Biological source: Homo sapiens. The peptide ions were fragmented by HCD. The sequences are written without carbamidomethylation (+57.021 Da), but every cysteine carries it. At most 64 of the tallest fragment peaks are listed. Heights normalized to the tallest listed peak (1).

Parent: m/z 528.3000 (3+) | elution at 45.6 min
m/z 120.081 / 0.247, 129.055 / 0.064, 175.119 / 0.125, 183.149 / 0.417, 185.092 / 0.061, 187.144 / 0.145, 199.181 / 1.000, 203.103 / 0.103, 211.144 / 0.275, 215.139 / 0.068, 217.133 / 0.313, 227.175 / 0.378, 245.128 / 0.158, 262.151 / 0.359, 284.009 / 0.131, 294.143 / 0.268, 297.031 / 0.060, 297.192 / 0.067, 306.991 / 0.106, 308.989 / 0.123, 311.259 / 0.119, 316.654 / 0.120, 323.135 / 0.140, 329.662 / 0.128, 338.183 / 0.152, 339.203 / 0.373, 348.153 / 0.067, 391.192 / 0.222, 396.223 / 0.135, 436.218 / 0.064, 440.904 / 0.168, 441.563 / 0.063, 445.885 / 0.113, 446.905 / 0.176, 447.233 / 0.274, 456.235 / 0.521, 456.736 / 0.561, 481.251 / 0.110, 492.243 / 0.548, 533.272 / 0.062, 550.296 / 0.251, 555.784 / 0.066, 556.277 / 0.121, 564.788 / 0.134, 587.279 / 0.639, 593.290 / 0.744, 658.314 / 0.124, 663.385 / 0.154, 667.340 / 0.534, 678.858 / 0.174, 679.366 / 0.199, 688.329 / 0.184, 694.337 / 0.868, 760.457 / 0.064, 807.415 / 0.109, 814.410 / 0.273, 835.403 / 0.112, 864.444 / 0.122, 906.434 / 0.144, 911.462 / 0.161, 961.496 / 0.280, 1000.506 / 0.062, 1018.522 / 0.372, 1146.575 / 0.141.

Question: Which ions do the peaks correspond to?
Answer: 175.119 (y1) | 183.149 (int(IP-CO)) | 185.092 (int(TT-H2O)) | 187.144 (int(LT-CO)) | 199.181 (a2) | 203.103 (int(TT)) | 211.144 (int(IP)) | 215.139 (int(LT)) | 227.175 (b2) | 245.128 (y2-NH3) | 262.151 (y2) | 339.203 (int(PLQ)) | 391.192 (y3) | 396.223 (int(PLQG)) | 481.251 (y9^2+) | 492.243 (y4) | 550.296 (int(PLQGPG)) | 564.788 (y11-H2O^2+) | 593.290 (y5) | 678.858 (y13^2+) | 679.366 (y13^2+ 13C) | 694.337 (y6) | 807.415 (y7) | 864.444 (y8) | 961.496 (y9) | 1000.506 (y10-H2O) | 1018.522 (y10) | 1146.575 (y11)

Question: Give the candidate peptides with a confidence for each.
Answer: IIPLQGPGLTTTESR, confident

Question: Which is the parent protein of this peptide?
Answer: Lysosomal alpha-glucosidase (GAA, P10253), residues 823 to 837.